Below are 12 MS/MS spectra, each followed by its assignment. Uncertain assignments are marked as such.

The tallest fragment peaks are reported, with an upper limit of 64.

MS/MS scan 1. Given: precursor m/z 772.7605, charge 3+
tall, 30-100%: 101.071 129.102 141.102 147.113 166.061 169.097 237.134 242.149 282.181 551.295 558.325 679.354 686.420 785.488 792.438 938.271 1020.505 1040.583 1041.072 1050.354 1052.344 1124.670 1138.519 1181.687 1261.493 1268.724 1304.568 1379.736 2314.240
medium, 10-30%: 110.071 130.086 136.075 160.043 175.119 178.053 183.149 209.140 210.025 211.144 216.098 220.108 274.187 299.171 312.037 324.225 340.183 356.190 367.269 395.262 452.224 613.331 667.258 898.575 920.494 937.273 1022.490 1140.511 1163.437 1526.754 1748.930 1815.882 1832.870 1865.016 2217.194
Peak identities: 147.113 [y1 +K], 558.325 [y6], 686.420 [y7 +K], 785.488 [y8 +V], 898.575 [y9 +L], 1124.670 [y11 +PE], 1181.687 [y12 +G], 1268.724 [y13 +S], 1040.583 [y20(2+)], 2217.194 [y21 +H], 237.134 [b2 +VH], 452.224 [b4 +SQ], 551.295 [b5 +V], 679.354 [b6 +Q], 340.183 [b6(2+)], 792.438 [b7 +L], 920.494 [b8 +Q], 129.102 [y1-H2O], 130.086 [y1-NH3], 209.140 [a2], 216.098 [int SQ], 242.149 [int QL], 101.071 [immonium Q], 110.071 [immonium H]
Call: VHSQVQLQQSGPELVKPGASVK (99%)
Modifications: none
Matched intensity: 46%
Bonds covered: 15 of 21
Neutral mass: 2315.260 Da

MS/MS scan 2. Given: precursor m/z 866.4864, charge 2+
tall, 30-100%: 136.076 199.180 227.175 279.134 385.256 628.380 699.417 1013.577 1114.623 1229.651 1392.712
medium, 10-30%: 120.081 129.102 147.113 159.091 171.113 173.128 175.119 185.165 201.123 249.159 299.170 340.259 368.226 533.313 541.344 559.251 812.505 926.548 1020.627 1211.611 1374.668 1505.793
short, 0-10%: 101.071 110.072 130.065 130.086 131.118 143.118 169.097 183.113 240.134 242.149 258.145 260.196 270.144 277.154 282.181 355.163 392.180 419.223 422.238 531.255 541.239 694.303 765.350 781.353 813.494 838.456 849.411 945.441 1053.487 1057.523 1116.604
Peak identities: nothing assigned
Call: no peptide assigned
Neutral mass: 1730.958 Da

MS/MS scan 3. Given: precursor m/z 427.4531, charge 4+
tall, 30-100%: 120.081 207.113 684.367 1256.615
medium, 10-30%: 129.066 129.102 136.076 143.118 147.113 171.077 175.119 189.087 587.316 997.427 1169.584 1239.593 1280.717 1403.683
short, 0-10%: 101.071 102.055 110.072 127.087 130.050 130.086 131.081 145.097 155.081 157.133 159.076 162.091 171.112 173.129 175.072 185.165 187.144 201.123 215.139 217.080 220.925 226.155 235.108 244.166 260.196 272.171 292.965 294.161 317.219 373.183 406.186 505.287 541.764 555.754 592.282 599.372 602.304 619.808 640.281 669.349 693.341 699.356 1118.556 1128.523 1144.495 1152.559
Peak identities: 147.113 [y1 +K], 260.196 [y2 +L], 317.219 [y3 +G], 1169.584 [y9], 1256.615 [y10 +S], 1403.683 [y11 +F], 217.080 [b2 +TD], 129.102 [y1-H2O], 130.086 [y1-NH3], 1152.559 [y9-NH3], 1239.593 [y10-NH3], 619.808 [y10-H2O(2+)], 693.341 [y11-H2O(2+)], 189.087 [a2], 143.118 [int GL-CO], 171.112 [int GL], 207.113 [int SF-CO], 235.108 [int SF], 102.055 [immonium E], 110.072 [immonium H], 120.081 [immonium F]
Call: TDSFSC(cam)NVRH(cam)EGLK (60%); or TDSFSC(cam)NVRHE(cam)GLK (10%); or other (30%)
Localization is not certain.
Neutral mass: 1705.783 Da

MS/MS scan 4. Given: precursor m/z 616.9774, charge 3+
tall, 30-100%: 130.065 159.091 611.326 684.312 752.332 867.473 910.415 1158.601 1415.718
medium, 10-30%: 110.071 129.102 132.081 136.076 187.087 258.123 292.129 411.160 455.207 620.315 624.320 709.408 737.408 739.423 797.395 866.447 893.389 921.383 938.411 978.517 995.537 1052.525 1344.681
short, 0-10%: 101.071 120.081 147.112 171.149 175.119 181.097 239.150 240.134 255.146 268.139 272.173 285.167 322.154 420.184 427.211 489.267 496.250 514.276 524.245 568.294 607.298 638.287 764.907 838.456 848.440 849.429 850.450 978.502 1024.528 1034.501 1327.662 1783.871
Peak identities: 496.250 [y4], 684.312 [y6 +GM], 797.395 [y7 +I], 285.167 [b2 +QR], 624.320 [b6], 737.408 [b7 +L], 866.447 [b8 +E], 1052.525 [b9 +W], 268.139 [b2-NH3], 607.298 [b6-NH3], 848.440 [b8-H2O], 101.071 [a1], 709.408 [a7], 838.456 [a8], 1024.528 [a9], 110.071 [immonium H], 159.091 [immonium W]
Call: QRPGQGLEWIGMIHP(ox)N (45%); or QRPGQGLEWIGM(ox)IHPN (35%); or QRPGQGLEWIGMIH(ox)PN (10%)
Localization is not certain.
Neutral mass: 1847.910 Da

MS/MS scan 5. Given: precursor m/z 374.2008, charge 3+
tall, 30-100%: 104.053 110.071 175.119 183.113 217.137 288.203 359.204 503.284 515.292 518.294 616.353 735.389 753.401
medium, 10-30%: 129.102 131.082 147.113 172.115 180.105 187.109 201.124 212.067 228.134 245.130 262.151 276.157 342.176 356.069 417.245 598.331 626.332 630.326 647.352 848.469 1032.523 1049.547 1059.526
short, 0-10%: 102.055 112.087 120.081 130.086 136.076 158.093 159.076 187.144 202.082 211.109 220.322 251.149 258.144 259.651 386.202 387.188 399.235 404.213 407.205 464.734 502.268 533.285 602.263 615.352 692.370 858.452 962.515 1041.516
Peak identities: 175.119 [y1 +R], 262.151 [y2 +S], 359.204 [y3 +P], 180.105 [y3(2+)], 515.292 [y5 +GV], 598.331 [y6 +T(-h2o)], 735.389 [y7 +H], 848.469 [y8 +L], 962.515 [y9 +N], 1049.547 [y10 +S], 159.076 [b2 +AS], 386.202 [b4 +NL], 158.093 [y1-NH3], 342.176 [y3-NH3], 1032.523 [y10-NH3], 464.734 [b10-H2O(2+)], 131.082 [a2], 110.071 [immonium H], 112.087 [immonium R-NH3]
Call: ASNLHT(-h2o)GVPSR (85%); or other (15%)
Modifications: dehydration on T6
Matched intensity: 33%
Bonds covered: 9 of 10
Neutral mass: 1119.581 Da

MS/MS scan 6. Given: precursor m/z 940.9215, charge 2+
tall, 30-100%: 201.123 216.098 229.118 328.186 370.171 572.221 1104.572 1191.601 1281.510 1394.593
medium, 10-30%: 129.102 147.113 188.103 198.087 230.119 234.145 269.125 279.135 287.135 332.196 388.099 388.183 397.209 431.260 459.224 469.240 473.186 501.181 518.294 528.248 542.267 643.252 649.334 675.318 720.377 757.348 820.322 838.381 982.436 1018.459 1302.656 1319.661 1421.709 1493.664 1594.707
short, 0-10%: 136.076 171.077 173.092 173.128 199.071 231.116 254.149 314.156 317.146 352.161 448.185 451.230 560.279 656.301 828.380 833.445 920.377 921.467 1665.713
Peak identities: 147.113 [y1 +K], 234.145 [y2 +S], 397.209 [y3 +Y], 528.248 [y4 +M], 675.318 [y5 +F], 838.381 [y6 +Y], 982.436 [y8 +GS], 1281.510 [y11 +D(-h2o)SD], 1394.593 [y12 +L], 1493.664 [y13 +V], 1594.707 [y14 +T], 216.098 [b2 +NT], 287.135 [b3 +A], 388.183 [b4 +T], 129.102 [y1-H2O], 198.087 [b2-H2O], 199.071 [b2-NH3], 269.125 [b3-H2O], 370.171 [b4-H2O], 469.240 [b5-H2O], 188.103 [a2], 136.076 [immonium Y]
Call: NTATVLD(-h2o)SDGSYFMYSK (30%); or NTATVLDSD(-h2o)GSYFMYSK (30%); or NTATVLDS(-h2o)DGSYFMYSK (25%)
Localization is not certain.
Neutral mass: 1879.828 Da

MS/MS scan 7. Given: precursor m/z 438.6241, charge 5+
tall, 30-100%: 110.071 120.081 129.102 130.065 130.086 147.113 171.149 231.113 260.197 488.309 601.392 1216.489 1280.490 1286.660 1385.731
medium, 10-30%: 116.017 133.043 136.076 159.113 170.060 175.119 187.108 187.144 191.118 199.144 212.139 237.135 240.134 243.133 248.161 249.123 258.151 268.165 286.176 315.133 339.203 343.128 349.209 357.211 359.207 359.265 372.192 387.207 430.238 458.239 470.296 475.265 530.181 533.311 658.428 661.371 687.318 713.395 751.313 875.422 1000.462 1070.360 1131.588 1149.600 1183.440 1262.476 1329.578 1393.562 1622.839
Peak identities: 147.113 [y1 +K], 248.161 [y2 +T], 349.209 [y3 +T], 713.395 [y6 +NHL], 1149.600 [y10], 1286.660 [y11 +H], 1385.731 [y12 +V], 240.134 [b3 +GS(-h2o)L], 387.207 [b4 +F], 458.239 [b5 +A], 129.102 [y1-H2O], 130.086 [y1-NH3], 1131.588 [y10-H2O], 212.139 [a3], 359.207 [a4], 268.165 [int SVV-H2O], 286.176 [int SVV], 110.071 [immonium H], 120.081 [immonium F], 133.043 [immonium C(cam)]
Call: GS(-h2o)LFAC(cam)SVVHEGLHNHLTTK (45%); or GSLFAC(cam)S(-h2o)VVHEGLHNHLTTK (35%); or other (20%)
Localization is not certain.
Neutral mass: 2188.084 Da

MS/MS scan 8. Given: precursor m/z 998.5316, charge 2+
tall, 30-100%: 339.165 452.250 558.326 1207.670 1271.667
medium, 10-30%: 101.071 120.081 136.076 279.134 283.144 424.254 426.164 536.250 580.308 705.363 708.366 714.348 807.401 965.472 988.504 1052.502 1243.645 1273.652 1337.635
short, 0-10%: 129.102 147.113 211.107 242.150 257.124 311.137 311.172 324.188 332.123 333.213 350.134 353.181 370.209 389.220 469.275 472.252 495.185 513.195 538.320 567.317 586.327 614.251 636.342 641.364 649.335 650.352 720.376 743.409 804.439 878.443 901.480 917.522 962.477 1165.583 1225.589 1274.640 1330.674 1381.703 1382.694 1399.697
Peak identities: 147.113 [y1 +K], 333.213 [y3 +SV], 558.326 [y6 +PGA], 705.363 [y7 +M(ox)], 804.439 [y8 +V], 917.522 [y9 +L], 1271.667 [y13], 636.342 [y13(2+)], 1399.697 [y14 +Q], 469.275 [b4], 129.102 [y1-H2O], 641.364 [y7-CH4SO], 1207.670 [y13-CH4SO], 1381.703 [y14-H2O], 1382.694 [y14-NH3], 211.107 [b2-NH3], 339.165 [b3-NH3], 452.250 [b4-NH3], 580.308 [b5-NH3], 708.366 [b6-NH3], 101.071 [a1], 242.150 [int QL], 257.124 [int QQ], 370.209 [int QLQ], 567.317 [int PGAELV]
Call: QVQLQQPGAELVM(ox)PGASVK (99%)
Modifications: oxidation on M13
Matched intensity: 53%
Bonds covered: 9 of 18
Neutral mass: 1995.049 Da

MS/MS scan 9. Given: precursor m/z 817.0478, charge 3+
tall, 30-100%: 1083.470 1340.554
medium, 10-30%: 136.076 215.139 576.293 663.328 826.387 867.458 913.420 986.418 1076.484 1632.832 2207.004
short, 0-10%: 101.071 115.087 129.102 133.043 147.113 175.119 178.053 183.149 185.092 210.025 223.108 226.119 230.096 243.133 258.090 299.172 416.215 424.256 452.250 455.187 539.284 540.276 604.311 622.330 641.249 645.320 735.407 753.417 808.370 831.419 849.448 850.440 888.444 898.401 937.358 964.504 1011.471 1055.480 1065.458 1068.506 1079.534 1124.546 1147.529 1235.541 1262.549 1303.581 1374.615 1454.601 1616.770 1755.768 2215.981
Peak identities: 147.113 [y1 +K], 986.418 [y7], 1083.470 [y8 +P], 1340.554 [y10 +PC(cam)], 1454.601 [y11 +N], 1755.768 [y14 +STI], 1055.480 [y18(2+)], 2207.004 [y19 +P], 243.133 [b2 +LE], 129.102 [y1-H2O], 1065.458 [y8-H2O], 215.139 [a2], 185.092 [int PS], 230.096 [int PC(cam)-CO], 258.090 [int PC(cam)], 416.215 [int STIN], 452.250 [int PSGPI], 539.284 [int PSGPIS], 133.043 [immonium C(cam)]
Call: LEPSGPISTINPC(cam)PPC(cam)K(fo)EC(cam)HK (40%); or other (60%)
Neutral mass: 2448.122 Da

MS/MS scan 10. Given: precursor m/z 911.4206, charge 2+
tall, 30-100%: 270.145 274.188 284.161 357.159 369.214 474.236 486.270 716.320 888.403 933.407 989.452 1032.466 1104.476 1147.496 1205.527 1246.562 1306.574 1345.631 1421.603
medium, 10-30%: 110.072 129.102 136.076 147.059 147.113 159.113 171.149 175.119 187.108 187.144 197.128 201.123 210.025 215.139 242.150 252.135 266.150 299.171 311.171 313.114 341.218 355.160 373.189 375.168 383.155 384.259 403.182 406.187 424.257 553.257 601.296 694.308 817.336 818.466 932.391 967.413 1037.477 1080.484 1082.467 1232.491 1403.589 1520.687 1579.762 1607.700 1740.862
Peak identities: nothing assigned
Call: unassigned
Neutral mass: 1820.827 Da

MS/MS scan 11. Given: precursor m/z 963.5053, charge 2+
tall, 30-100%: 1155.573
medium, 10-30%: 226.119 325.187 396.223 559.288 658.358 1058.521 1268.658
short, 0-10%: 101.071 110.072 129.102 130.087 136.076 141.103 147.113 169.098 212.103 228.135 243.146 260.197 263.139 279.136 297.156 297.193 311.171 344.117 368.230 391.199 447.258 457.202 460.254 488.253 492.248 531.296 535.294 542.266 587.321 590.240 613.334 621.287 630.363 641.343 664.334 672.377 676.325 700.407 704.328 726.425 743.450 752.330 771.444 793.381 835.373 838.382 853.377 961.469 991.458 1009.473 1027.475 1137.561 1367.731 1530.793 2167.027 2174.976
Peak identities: 147.113 [y1 +K], 535.294 [y4 +MTK(fo)], 664.334 [y5 +E], 793.381 [y6 +E], 961.469 [y8 +PA], 1058.521 [y9 +P], 1155.573 [y10 +P], 1268.658 [y11 +L], 1367.731 [y12 +V], 1530.793 [y13 +Y], 169.098 [b2 +AP], 297.156 [b3 +Q], 396.223 [b4 +V], 559.288 [b5 +Y], 658.358 [b6 +V], 771.444 [b7 +L], 129.102 [y1-H2O], 130.087 [y1-NH3], 1137.561 [y10-H2O], 542.266 [b5-NH3], 141.103 [a2], 368.230 [a4], 531.296 [a5], 630.363 [a6], 743.450 [a7], 226.119 [int PQ], 228.135 [int QV], 263.139 [int VY], 325.187 [int PQV], 391.199 [int QVY], 488.253 [int PQVY], 492.248 [int PPPAE], 587.321 [int PQVYV], 621.287 [int PPPAEE], 700.407 [int PQVYVL], 101.071 [immonium Q], 136.076 [immonium Y]
Call: APQVYVLPPPAEEMTK(fo)K (80%); or APQVYVLPPPAEEMT(fo)KK (5%); or other (15%)
Localization is not certain.
Neutral mass: 1924.996 Da

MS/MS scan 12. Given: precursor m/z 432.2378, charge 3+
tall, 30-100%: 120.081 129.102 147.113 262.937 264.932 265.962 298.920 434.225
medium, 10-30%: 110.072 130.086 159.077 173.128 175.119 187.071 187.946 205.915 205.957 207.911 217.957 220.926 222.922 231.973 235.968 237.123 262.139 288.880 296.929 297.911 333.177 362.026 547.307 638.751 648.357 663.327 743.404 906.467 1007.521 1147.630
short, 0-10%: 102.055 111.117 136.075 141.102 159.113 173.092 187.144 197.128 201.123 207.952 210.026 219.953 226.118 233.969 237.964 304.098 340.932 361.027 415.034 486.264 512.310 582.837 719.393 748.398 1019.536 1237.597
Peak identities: 147.113 [y1 +K], 262.139 [y2 +D], 333.177 [y3 +A], 434.225 [y4 +T], 547.307 [y5 +L], 648.357 [y6 +T], 719.393 [y7 +A], 1019.536 [y9 +DK(cam)], 1147.630 [y10 +K], 748.398 [b6], 129.102 [y1-H2O], 130.086 [y1-NH3], 120.081 [immonium F]
Call: FKDK(cam)ATLTADK (60%); or FKD(cam)KATLTADK (10%); or other (30%)
Localization is not certain.
Neutral mass: 1293.692 Da

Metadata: The sample was taken from Mus musculus. Digestion of the proteins employed trypsin. Charge deconvolution was applied to those fragments whose charge was readable.